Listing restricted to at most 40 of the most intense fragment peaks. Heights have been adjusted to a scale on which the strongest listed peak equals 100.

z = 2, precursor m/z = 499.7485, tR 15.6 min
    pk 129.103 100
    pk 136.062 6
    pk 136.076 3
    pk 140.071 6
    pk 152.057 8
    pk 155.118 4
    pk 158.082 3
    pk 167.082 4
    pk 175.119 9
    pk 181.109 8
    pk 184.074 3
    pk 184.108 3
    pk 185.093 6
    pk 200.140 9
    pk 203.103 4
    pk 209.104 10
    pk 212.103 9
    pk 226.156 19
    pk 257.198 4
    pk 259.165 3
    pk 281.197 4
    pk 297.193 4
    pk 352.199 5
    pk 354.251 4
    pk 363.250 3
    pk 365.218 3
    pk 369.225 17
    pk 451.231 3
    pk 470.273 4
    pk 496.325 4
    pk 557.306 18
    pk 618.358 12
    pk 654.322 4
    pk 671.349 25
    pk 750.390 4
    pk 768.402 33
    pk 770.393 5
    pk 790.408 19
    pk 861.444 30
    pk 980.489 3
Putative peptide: ETPNSTPPR
Match confidence: 99%
PTMs: none | Formula: C41H67N13O16 | Monoisotopic mass: 997.4829 Da | Backbone bonds with an ion: 6 of 8 | From protein: Septin-9 (SEPTIN9, Q9UHD8) | Location: 37-45 | Species: Homo sapiens | Residues whose order the peaks leave open: E1-T2
Peak annotations:
768.402,y7
671.349,y6
557.306,y5
369.225,y3
175.119,y1
352.199,y3-NH3
470.273,y4
750.390,y7-H2O
203.103,a2
654.322,y6-NH3

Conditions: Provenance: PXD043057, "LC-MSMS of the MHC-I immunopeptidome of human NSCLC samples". The sample is from Homo sapiens. Conditions of this sample: material: lung tumor tissue; clinical group: non-small cell lung carcinoma; extract: MHC class I immunoprecipitation (W6/32), eluted peptides. There was no protease digestion in this experiment. Recorded on orbitrap.